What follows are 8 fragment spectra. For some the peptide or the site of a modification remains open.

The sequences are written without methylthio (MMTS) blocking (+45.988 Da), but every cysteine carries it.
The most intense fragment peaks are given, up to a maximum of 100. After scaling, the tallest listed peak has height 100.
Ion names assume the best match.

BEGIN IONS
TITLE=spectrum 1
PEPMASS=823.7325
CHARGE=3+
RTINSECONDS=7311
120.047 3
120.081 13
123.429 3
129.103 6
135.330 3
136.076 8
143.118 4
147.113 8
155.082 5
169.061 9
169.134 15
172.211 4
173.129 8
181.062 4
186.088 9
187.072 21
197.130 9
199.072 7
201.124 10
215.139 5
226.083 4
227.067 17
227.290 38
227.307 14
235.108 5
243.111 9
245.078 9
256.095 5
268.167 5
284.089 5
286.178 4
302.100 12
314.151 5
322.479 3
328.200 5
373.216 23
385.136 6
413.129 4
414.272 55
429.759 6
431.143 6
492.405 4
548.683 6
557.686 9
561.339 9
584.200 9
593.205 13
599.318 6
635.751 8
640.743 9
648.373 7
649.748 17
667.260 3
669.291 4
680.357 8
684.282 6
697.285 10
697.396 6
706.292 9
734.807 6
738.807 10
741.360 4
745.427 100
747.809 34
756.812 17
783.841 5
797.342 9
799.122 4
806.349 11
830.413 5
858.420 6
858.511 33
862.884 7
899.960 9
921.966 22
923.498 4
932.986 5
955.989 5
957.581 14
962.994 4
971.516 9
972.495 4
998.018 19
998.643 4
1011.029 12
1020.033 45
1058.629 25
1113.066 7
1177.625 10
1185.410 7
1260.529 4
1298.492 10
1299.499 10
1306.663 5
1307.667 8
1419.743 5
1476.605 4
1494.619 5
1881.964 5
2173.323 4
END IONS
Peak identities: 147.11 (y1), 414.27 (y4), 561.34 (y5), 648.37 (y6), 745.43 (y7), 373.22 (y7²⁺), 858.51 (y8), 429.76 (y8²⁺), 957.58 (y9), 1058.63 (y10), 921.97 (y17²⁺), 971.52 (y18²⁺), 1020.03 (y19²⁺), 1113.07 (y21²⁺), 245.08 (b2), 302.10 (b3), 431.14 (b4), 684.28 (b7), 1185.41 (b11), 1298.49 (b12), 129.10 (y1-H2O), 962.99 (y18-NH3²⁺), 1011.03 (y19-H2O²⁺), 227.07 (b2-H2O), 284.09 (b3-H2O), 413.13 (b4-H2O), 1494.62 (b14-H2O), 155.08 (int(PG)), 169.06 (int(GE-H2O)), 169.13 (int(PV-CO)), 173.13 (int(TV-CO)), 187.07 (int(GE)), 197.13 (int(PV)), 201.12 (int(TV)), 215.14 (int(IT)), 235.11 (int(SF)), 268.17 (int(PGI)), 599.32 (int(PSFPGI)), 120.08 (imm F), 136.08 (imm Y), 1299.50 (b12+i)
Best match: EDGEPVGYNDALITVLPSFPGIK with a calcium ion in place of two protons (+37.947 Da); the site is not settled (highly likely)

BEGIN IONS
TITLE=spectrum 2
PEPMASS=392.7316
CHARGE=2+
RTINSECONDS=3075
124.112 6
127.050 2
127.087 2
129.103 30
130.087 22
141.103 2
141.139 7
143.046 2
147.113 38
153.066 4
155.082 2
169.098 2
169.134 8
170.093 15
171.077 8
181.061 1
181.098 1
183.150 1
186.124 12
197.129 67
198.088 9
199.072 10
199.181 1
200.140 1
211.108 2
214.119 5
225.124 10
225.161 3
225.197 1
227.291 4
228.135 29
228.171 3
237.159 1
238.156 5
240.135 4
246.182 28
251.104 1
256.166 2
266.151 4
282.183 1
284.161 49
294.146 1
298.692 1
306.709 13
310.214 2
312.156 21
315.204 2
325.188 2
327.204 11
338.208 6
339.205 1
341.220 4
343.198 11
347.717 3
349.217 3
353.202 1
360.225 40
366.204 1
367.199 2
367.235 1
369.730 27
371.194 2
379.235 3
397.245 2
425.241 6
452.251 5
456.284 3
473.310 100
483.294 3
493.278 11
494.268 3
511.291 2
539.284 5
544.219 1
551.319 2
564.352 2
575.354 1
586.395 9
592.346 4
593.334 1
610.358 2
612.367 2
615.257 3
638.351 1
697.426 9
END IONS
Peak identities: 147.11 (y1), 246.18 (y2), 360.23 (y3), 473.31 (y4), 237.16 (y4²⁺), 586.40 (y5), 199.07 (b2), 312.16 (b3), 425.24 (b4), 539.28 (b5), 638.35 (b6), 129.10 (y1-H2O), 130.09 (y1-NH3), 228.17 (y2-H2O), 343.20 (y3-NH3), 456.28 (y4-NH3), 181.06 (b2-H2O), 294.15 (b3-H2O), 171.08 (a2), 284.16 (a3), 397.25 (a4), 511.29 (a5), 610.36 (a6), 169.13 (int(T[-18.0106]L-CO)), 186.12 (int(NV-CO)), 197.13 (int(T[-18.0106]L)), 200.14 (int(IN-CO)), 214.12 (int(NV)), 228.14 (int(IN)), 310.21 (int(T[-18.0106]LI)), 327.20 (int(INV)), 341.22 (int(LIN))
Best match: DT[-18.0106]LINVK (about even) / D[-18.0106]TLINVK (less likely)

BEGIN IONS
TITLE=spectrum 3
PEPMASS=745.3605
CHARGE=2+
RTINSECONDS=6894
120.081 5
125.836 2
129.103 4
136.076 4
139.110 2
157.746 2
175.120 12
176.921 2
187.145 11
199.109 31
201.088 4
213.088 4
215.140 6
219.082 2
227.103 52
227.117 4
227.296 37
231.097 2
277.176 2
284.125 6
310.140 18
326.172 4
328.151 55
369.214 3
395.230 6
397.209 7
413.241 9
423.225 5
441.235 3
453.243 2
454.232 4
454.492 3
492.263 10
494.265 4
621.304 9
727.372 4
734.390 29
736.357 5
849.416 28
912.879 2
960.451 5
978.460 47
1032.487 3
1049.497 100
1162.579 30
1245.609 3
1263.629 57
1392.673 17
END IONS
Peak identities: 175.12 (y1), 492.26 (y4), 621.30 (y5), 734.39 (y6), 849.42 (y7), 978.46 (y8), 1049.50 (y9), 1162.58 (y10), 1263.63 (y11), 1392.67 (y12), 227.10 (b2), 328.15 (b3), 441.24 (b4), 960.45 (y8-H2O), 1245.61 (y11-H2O), 310.14 (b3-H2O), 423.23 (b4-H2O), 494.27 (b5-H2O), 199.11 (a2), 413.24 (a4), 736.36 (p-H2O²⁺), 187.15 (int(TI-CO)), 201.09 (int(AE)), 213.09 (int(ET-H2O)), 215.14 (int(TI)), 219.08 (int(SM)), 231.10 (int(ET))
Best match: PETIAEDIESMVR (almost certain)
Formula: C62H104N16O24S
Calculated mass: 1488.7130 Da
Residues the ladder does not order: S10-V12

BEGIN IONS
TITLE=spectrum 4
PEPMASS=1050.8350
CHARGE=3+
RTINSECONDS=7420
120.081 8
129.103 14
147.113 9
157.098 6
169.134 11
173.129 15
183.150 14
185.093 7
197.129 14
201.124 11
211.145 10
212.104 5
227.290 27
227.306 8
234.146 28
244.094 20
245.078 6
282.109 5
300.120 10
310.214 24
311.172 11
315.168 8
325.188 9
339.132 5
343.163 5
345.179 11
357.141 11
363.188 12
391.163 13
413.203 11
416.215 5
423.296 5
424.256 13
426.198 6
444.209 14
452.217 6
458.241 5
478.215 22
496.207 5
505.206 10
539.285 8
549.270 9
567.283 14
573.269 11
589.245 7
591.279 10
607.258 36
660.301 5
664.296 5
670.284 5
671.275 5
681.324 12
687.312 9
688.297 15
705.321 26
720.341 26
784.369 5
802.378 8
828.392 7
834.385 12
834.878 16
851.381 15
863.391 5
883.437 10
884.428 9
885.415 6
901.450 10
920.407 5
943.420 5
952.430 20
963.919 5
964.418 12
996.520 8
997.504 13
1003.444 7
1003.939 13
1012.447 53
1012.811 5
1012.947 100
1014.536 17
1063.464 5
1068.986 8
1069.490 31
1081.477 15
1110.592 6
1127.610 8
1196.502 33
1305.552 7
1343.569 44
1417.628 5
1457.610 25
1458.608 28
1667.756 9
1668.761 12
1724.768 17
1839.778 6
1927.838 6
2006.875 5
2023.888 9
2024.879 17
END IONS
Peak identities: 147.11 (y1), 234.15 (y2), 363.19 (y3), 478.22 (y4), 607.26 (y5), 720.34 (y6), 851.38 (y7), 426.20 (y7²⁺), 952.43 (y8), 1081.48 (y9), 1196.50 (y10), 1343.57 (y11), 1457.61 (y12), 1667.76 (y14), 834.39 (y14²⁺), 1724.77 (y15), 1839.78 (y16), 920.41 (y16²⁺), 963.92 (y17²⁺), 2023.89 (y18), 1012.45 (y18²⁺), 1068.99 (y19²⁺), 201.12 (b2), 315.17 (b3), 444.21 (b4), 591.28 (b5), 705.32 (b6), 802.38 (b7), 901.45 (b8), 1014.54 (b9), 1127.61 (b10), 129.10 (y1-H2O), 345.18 (y3-H2O), 589.25 (y5-H2O), 1063.46 (y9-H2O), 2006.88 (y18-NH3), 1003.44 (y18-H2O²⁺), 1003.94 (y18-NH3²⁺), 573.27 (b5-H2O), 687.31 (b6-H2O), 688.30 (b6-NH3), 784.37 (b7-H2O), 883.44 (b8-H2O), 884.43 (b8-NH3), 996.52 (b9-H2O), 997.50 (b9-NH3), 1110.59 (b10-NH3), 173.13 (a2), 416.22 (a4), 157.10 (int(PS-CO)), 169.13 (int(PV-CO)), 183.15 (int(IP-CO)), 185.09 (int(PS)), 197.13 (int(PV)), 211.15 (int(IP)), 212.10 (int(NP)), 244.09 (int(NE)), 245.08 (int(DE)), 282.11 (int(PSN[+0.9840]-H2O)), 300.12 (int(PSN[+0.9840])), 310.21 (int(PVI)), 311.17 (int(NPV)), 325.19 (int(PLN)), 343.16 (int(VNE)), 357.14 (int(PSN[+0.9840]G)), 391.16 (int(NEF)), 413.20 (int(IPSN[+0.9840])), 423.30 (int(PVII)), 424.26 (int(NPVI)), 458.24 (int(FNPV)), 505.21 (int(NEFN)), 567.28 (int(PSN[+0.9840]GPL)), 120.08 (imm F), 1012.95 (y18²⁺+i), 1458.61 (y12+i), 1668.76 (y14+i), 2024.88 (y18+i)
Best match: TVNEFNPVIIPSN[+0.9840]GPLNFDETMIEDESK (highly likely)
Formula: C138H212N32O50S
Calculated mass: 3149.4751 Da
Residues the ladder does not order: T1-V2, P15-L16

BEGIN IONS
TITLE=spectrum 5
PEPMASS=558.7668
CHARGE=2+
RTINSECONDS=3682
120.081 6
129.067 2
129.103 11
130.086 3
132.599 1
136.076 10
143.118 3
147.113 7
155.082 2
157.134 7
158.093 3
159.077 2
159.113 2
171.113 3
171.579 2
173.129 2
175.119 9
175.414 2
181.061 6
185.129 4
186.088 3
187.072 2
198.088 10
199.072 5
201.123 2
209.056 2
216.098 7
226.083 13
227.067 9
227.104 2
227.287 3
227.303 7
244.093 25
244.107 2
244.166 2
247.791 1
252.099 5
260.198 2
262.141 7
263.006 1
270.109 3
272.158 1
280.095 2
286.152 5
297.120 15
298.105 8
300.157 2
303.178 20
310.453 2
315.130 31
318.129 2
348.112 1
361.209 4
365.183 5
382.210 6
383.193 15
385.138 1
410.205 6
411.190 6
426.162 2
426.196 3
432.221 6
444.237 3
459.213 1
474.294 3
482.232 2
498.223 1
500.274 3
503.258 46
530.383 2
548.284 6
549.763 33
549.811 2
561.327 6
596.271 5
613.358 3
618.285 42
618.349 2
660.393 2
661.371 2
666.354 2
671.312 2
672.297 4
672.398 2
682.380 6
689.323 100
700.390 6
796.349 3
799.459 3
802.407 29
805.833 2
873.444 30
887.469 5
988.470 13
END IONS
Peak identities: 175.12 (y1), 303.18 (y2), 432.22 (y3), 503.26 (y4), 618.29 (y5), 689.32 (y6), 802.41 (y7), 873.44 (y8), 988.47 (y9), 244.09 (b2), 315.13 (b3), 158.09 (y1-NH3), 286.15 (y2-NH3), 671.31 (y6-H2O), 672.30 (y6-NH3), 226.08 (b2-H2O), 227.07 (b2-NH3), 297.12 (b3-H2O), 298.11 (b3-NH3), 410.21 (b4-H2O), 411.19 (b4-NH3), 596.27 (b6-H2O), 796.35 (b8-H2O), 216.10 (a2), 549.76 (p-H2O²⁺), 157.13 (int(AI-CO)), 159.08 (int(DA-CO)), 185.13 (int(AI)), 187.07 (int(DA)), 300.16 (int(DAI))
Best match: QDAIADAEQR (almost certain)
Formula: C44H73N15O19
Calculated mass: 1115.5207 Da
Organism: Homo sapiens
Residues the ladder does not order: none

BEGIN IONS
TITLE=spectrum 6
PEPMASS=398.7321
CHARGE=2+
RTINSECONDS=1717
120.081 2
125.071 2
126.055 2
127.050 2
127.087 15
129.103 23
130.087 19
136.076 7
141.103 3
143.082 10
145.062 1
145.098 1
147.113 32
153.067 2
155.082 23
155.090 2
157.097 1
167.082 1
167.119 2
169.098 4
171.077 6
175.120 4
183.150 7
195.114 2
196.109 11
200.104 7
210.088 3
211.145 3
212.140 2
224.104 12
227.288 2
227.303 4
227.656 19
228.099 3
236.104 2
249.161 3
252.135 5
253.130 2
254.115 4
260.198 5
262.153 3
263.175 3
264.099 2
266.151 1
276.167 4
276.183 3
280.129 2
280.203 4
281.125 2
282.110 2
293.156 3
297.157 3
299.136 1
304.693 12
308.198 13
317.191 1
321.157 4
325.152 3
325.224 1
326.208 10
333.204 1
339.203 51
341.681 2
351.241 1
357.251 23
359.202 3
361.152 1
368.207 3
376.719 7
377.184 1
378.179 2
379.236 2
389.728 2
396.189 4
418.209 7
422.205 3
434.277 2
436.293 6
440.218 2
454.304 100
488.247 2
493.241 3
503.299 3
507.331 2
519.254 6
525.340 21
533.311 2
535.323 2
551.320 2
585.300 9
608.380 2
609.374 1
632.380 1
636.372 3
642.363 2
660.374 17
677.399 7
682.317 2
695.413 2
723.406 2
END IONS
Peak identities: 147.11 (y1), 260.20 (y2), 357.25 (y3), 454.30 (y4), 227.66 (y4²⁺), 525.34 (y5), 263.18 (y5²⁺), 695.41 (y7), 171.08 (b2), 440.22 (b5), 129.10 (y1-H2O), 130.09 (y1-NH3), 436.29 (y4-H2O), 608.38 (y6-H2O), 304.69 (y6-H2O²⁺), 677.40 (y7-H2O), 339.20 (y7-H2O²⁺), 153.07 (b2-H2O), 254.12 (b3-H2O), 325.15 (b4-H2O), 422.21 (b5-H2O), 519.25 (b6-H2O), 143.08 (a2), 389.73 (p-H2O²⁺), 141.10 (int(AP-CO)), 167.12 (int(PP-CO)), 169.10 (int(AP)), 183.15 (int(PL-CO)), 195.11 (int(PP)), 211.15 (int(PL)), 266.15 (int(APP)), 308.20 (int(PPL)), 379.24 (int(APPL))
Best match: TS[-18.0106]TAPPLK (about even) / TST[-18.0106]APPLK (about even)

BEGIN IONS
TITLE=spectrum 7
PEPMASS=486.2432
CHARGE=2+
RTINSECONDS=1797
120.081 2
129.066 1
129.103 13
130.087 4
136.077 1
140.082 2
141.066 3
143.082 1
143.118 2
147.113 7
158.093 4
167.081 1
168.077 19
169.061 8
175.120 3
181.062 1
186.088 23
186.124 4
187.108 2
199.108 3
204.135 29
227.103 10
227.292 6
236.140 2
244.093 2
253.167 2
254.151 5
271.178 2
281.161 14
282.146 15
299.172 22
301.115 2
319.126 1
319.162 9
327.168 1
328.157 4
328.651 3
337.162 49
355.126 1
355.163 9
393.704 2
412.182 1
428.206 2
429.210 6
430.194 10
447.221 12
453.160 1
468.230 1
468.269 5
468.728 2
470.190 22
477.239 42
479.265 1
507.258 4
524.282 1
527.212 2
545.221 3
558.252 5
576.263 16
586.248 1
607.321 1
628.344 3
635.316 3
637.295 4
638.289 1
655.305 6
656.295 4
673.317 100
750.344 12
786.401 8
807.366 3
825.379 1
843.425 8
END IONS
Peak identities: 147.11 (y1), 204.14 (y2), 319.16 (y3), 447.22 (y4), 576.26 (y5), 673.32 (y6), 337.16 (y6²⁺), 786.40 (y7), 393.70 (y7²⁺), 843.43 (y8), 186.09 (b2), 299.17 (b3), 825.38 (b8), 129.10 (y1-H2O), 130.09 (y1-NH3), 186.12 (y2-H2O), 187.11 (y2-NH3), 429.21 (y4-H2O), 430.19 (y4-NH3), 558.25 (y5-H2O), 655.31 (y6-H2O), 656.30 (y6-NH3), 328.16 (y6-H2O²⁺), 328.65 (y6-NH3²⁺), 168.08 (b2-H2O), 169.06 (b2-NH3), 281.16 (b3-H2O), 282.15 (b3-NH3), 507.26 (b5-H2O), 635.32 (b6-H2O), 750.34 (b7-H2O), 807.37 (b8-H2O), 158.09 (a2), 271.18 (a3), 477.24 (p-H2O²⁺), 199.11 (int(PE-CO)), 227.10 (int(PE)), 244.09 (int(QN[+0.9840])), 301.12 (int(QN[+0.9840]G)), 355.16 (int(PEQ)), 470.19 (int(PEQN[+0.9840])), 527.21 (int(PEQN[+0.9840]G))
Best match: QGLPEQN[+0.9840]GK (almost certain)
Formula: C40H66N12O16
Calculated mass: 970.4720 Da
Residues the ladder does not order: none

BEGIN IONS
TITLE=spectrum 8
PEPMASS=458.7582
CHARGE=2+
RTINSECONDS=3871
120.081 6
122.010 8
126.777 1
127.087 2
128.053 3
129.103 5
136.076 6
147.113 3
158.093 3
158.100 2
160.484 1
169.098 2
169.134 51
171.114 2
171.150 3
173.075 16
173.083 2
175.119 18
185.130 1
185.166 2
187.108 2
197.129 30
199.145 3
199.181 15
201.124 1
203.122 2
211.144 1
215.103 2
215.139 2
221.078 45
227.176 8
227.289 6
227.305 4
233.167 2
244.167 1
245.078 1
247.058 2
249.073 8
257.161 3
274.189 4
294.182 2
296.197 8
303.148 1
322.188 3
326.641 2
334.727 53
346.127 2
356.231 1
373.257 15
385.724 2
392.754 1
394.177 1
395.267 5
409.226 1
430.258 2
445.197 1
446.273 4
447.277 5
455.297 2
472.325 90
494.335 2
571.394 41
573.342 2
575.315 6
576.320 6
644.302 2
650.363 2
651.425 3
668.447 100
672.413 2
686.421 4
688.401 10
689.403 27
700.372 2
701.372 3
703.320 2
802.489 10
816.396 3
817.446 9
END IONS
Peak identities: 175.12 (y1), 274.19 (y2), 373.26 (y3), 472.33 (y4), 571.39 (y5), 668.45 (y6), 334.73 (y6²⁺), 817.45 (y7), 409.23 (y7²⁺), 249.07 (b2), 346.13 (b3), 445.20 (b4), 158.09 (y1-NH3), 257.16 (y2-NH3), 356.23 (y3-NH3), 455.30 (y4-NH3), 651.43 (y6-NH3), 221.08 (a2), 169.13 (int(PV-CO)), 171.15 (int(VV-CO)), 197.13 (int(PV)), 199.15 (int(VV)), 247.06 (int(CP)), 296.20 (int(PVV)), 395.27 (int(PVVV)), 494.34 (int(PVVVV))
Best match: VCPVVVVR (almost certain)
Formula: C40H73N11O9S2
Calculated mass: 915.5034 Da
Residues the ladder does not order: none

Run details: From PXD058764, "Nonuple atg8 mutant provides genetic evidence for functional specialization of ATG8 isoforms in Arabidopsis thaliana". The origin of the sample is Arabidopsis thaliana. Sample conditions: strain: Col-0; material: seedlings, 7-day-old; extract: streptavidin pull-down of biotinylated proteins, on-bead trypsin digest. Proteolytic enzyme: trypsin. Peptides were fragmented with HCD and the spectra were recorded on Orbitrap Exploris 480.